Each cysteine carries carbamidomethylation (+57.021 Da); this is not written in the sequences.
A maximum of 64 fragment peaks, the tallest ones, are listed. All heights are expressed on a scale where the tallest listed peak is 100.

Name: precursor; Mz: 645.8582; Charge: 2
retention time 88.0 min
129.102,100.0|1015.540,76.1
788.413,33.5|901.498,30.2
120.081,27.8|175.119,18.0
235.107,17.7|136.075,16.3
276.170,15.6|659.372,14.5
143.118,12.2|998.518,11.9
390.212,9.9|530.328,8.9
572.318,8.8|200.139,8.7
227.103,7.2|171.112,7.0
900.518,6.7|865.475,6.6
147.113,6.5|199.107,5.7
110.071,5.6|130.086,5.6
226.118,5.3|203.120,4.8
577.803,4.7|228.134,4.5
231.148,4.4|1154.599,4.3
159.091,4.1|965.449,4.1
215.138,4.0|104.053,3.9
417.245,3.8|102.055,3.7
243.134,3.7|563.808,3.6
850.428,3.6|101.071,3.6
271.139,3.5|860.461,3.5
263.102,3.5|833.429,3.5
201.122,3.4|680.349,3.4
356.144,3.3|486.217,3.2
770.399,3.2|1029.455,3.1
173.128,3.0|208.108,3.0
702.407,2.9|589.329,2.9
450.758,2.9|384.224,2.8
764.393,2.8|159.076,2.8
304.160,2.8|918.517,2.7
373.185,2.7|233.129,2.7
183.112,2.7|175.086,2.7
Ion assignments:
102.055,imm(E)
120.081,imm(F)
175.119,y1
200.139,NI-CO internal
215.138,IE-CO internal
228.134,NI internal
243.134,IE internal
276.170,b2
304.160,y2
373.185,b3-NH3
390.212,b3
417.245,y3
486.217,NIEE internal
530.328,y4
563.808,y9-NH3^2
572.318,y9^2
659.372,y5
770.399,y6-H2O
788.413,y6
901.498,y7
998.518,y8-NH3
1015.540,y8
Top candidate: FKNIEELIER
Conf.: almost certain
Next best: none found
Mods: none | Chemical formula: C58H95N15O18 | Bond coverage: 9 of 9 | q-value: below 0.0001 | Measured neutral mass: 1289.702 Da | Order taken from the database: none

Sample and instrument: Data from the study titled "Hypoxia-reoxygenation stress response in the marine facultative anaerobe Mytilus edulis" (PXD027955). The material is from Mytilus edulis. Sample conditions: material: digestive gland mitochondria; extract: phosphoprotein enrichment; treatment: hypoxia-reoxygenation (10 min anoxia, 15 min reoxygenation). The proteins were cleaved with trypsin. The instrument in this experiment was Q Exactive.